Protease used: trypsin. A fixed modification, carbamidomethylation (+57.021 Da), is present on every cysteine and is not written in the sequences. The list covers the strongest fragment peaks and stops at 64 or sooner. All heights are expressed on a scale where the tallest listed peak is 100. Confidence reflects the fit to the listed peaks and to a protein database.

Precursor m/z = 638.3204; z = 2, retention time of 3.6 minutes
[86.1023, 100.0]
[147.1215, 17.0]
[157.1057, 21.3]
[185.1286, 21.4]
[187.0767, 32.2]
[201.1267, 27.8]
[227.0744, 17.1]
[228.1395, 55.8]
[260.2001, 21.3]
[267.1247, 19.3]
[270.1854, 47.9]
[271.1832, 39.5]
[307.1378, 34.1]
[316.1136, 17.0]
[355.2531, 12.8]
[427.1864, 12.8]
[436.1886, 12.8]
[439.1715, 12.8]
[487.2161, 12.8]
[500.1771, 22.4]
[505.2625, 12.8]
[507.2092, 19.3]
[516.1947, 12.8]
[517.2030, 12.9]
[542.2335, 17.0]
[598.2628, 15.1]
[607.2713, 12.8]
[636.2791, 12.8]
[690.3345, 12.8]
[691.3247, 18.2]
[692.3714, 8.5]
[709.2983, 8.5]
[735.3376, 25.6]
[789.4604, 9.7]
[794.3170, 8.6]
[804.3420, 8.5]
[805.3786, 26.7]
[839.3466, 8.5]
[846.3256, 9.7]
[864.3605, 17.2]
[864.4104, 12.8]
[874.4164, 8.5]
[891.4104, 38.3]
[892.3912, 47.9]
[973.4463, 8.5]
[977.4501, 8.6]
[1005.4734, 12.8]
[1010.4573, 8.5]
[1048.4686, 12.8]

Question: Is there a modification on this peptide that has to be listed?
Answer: Nope.

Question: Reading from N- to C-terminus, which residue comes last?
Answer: Lysine, written K.

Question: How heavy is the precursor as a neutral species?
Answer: First m/z − 1.00728, then × 2: 1274.626 Da.

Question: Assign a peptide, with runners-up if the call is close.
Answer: {"GGIAIEVEAECK": 0.99}

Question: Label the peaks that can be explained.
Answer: b(3) at 228.1395 | y(2) at 307.1378 | y(6) at 735.3376 | y(4) at 507.2092 | y(7) at 864.3605 | y(3) at 436.1886 | y(5) at 636.2791 | y(9) at 1048.4686 | y(7)-H2O at 846.3256 | y(8) at 977.4501